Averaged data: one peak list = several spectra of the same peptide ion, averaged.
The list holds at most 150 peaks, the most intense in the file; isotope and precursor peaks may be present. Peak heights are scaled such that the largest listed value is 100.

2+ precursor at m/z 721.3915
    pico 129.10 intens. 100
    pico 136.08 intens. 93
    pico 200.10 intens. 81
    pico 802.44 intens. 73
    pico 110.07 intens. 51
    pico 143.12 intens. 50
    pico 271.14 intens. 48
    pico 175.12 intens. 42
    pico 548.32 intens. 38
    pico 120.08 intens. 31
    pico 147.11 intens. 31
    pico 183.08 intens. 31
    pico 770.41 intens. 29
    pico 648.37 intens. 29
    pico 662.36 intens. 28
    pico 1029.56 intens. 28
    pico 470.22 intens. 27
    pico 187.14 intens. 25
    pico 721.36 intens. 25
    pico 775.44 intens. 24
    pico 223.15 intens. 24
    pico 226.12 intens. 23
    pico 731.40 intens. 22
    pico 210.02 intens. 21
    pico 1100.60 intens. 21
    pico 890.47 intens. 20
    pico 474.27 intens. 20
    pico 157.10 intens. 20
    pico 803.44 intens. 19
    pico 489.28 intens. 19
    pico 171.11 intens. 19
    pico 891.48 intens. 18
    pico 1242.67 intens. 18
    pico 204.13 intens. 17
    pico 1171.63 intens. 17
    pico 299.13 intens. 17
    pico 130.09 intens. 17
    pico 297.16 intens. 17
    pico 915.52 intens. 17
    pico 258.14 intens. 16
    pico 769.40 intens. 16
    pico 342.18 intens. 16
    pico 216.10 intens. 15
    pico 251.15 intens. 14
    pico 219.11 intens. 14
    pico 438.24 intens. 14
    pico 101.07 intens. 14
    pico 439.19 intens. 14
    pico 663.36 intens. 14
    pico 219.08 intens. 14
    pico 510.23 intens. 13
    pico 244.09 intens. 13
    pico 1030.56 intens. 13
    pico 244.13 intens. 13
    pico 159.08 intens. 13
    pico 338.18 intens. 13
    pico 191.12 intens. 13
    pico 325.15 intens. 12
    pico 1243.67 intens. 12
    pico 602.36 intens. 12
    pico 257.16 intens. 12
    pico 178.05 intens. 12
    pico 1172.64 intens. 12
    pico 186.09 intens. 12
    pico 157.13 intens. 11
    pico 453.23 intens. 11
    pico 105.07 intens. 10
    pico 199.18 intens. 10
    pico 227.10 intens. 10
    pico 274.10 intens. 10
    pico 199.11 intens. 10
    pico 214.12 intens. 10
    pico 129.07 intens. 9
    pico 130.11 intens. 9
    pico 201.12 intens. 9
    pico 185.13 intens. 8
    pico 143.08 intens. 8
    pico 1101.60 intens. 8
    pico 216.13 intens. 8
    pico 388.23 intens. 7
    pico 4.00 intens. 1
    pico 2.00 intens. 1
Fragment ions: [(101.07, "immonium Q"), (175.12, "y1+"), (183.08, "b2-NH3+"), (200.10, "b2+"), (214.12, "internal-AAA"), (271.14, "b3+"), (325.15, "b4-NH3+"), (342.18, "b4+"), (388.23, "y3+"), (489.28, "y4+"), (510.23, "b6-NH3+"), (602.36, "y5+"), (731.40, "y6+"), (802.44, "y7+"), (803.44, "y7+ M+1"), (915.52, "y8+"), (1029.56, "y9+"), (1030.56, "y9+ M+1"), (1100.60, "y10+"), (1101.60, "y10+ M+1"), (1171.63, "y11+"), (1172.64, "y11+ M+1"), (1242.67, "y12+"), (1243.67, "y12+ M+1")]
Likeliest peptide: AQAAANIAQ[Deamidated]LTVNR, moderate or AQAAANIAQLTVN[Deamidated]R, very low
Positional isomers that this scan does not fully resolve.
Source protein: Multidrug efflux pump subunit AcrA (acrA, P0AE06); Location: 115-128; Species: Escherichia coli

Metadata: Source organism: Escherichia coli. Fragmentation by HCD.